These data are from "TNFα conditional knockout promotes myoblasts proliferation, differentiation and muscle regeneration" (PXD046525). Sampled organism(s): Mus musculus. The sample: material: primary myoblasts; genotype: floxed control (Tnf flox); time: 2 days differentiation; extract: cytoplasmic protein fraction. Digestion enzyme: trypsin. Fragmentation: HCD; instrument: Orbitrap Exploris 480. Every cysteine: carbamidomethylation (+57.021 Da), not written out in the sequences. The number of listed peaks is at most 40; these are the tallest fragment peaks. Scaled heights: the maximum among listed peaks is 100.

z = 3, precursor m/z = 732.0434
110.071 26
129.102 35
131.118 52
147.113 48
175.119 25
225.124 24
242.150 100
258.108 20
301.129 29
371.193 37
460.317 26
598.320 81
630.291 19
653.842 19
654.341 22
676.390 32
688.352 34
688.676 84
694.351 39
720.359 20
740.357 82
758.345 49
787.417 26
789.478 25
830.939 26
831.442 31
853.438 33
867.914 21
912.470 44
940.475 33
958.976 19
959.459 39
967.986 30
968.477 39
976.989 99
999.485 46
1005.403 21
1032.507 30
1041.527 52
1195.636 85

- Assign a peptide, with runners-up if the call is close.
  IQEYSHLQPGDHLTDVTLK
Probability: 99%

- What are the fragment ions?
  {"y1": 147.113, "y4": 460.317, "y6": 676.390, "y7": 789.478, "y11": 1195.636, "y11^2": 598.320, "y14^2": 787.417, "y15^2": 830.939, "y16^2": 912.470, "y17^2": 976.989, "y18^3": 694.351, "b2": 242.150, "b3": 371.193, "b6": 758.345, "b8": 999.485, "b15^2": 867.914, "y1-18": 129.102, "y12-17^2": 653.842, "y17-18^2": 967.986, "y17-17^2": 968.477, "y18-17^2": 1032.507, "b2-17": 225.124, "b17-18^2": 958.976, "b17-17^2": 959.459, "int QE": 258.108, "immonium H": 110.071, "y12-17^2 M+1": 654.341, "y15^2 M+1": 831.442}